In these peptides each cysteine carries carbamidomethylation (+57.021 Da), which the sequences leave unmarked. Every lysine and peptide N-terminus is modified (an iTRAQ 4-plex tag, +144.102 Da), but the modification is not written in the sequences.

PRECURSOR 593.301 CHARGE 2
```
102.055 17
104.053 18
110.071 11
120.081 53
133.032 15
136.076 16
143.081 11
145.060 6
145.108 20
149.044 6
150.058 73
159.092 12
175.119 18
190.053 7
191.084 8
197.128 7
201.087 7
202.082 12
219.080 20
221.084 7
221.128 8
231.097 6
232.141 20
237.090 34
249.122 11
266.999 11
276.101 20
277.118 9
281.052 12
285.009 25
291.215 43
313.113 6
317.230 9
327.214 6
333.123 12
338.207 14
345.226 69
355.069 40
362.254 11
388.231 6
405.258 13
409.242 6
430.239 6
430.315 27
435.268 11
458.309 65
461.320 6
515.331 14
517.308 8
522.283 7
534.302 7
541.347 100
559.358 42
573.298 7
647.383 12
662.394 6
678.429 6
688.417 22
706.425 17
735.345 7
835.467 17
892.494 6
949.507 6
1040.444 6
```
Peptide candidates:
#1 SLITFEGGSM (prob. 99%)
Monoisotopic mass: 1184.5869 Da
Explained intensity: 64%
Backbone bonds with an ion: 9 of 9
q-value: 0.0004
From protein: Fatty acid-binding protein 9 (Fabp9, O08716)
Residues: 83-92
Precursor neutral mass: 1184.587 Da
Termini: one end was not made by the enzyme
Residues the ladder does not order: none
Matched peaks:
* 102.055 = imm(E)
* 104.053 = imm(M)
* 120.081 = imm(F)
* 145.060 = int(GS)
* 145.108 = tag ion
* 150.058 = y(1)
* 202.082 = int(GGS)
* 219.080 = y(2)-H2O
* 221.128 = int(TF-CO)
* 232.141 = b(1)
* 237.090 = y(2)
* 249.122 = int(TF)
* 276.101 = y(3)-H2O
* 277.118 = int(FE)
* 317.230 = a(2)
* 327.214 = b(2)-H2O
* 333.123 = y(4)-H2O
* 345.226 = b(2)
* 430.315 = a(3)
* 458.309 = b(3)
* 541.347 = b(4)-H2O
* 559.358 = b(4)
* 678.429 = a(5)
* 688.417 = b(5)-H2O
* 706.425 = b(5)
* 835.467 = b(6)
* 892.494 = b(7)
* 949.507 = b(8)

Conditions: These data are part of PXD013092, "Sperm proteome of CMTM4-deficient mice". Taxonomy: Mus musculus. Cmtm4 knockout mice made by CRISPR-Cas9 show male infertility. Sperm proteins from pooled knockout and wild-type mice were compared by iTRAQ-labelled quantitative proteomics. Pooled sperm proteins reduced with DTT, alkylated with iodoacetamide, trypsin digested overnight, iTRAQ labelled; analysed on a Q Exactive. Experimental condition: material: sperm; itraq mix: Cmtm4 knockout and wild type. Proteins were subjected to digestion with trypsin. Analysis was carried out on Q Exactive.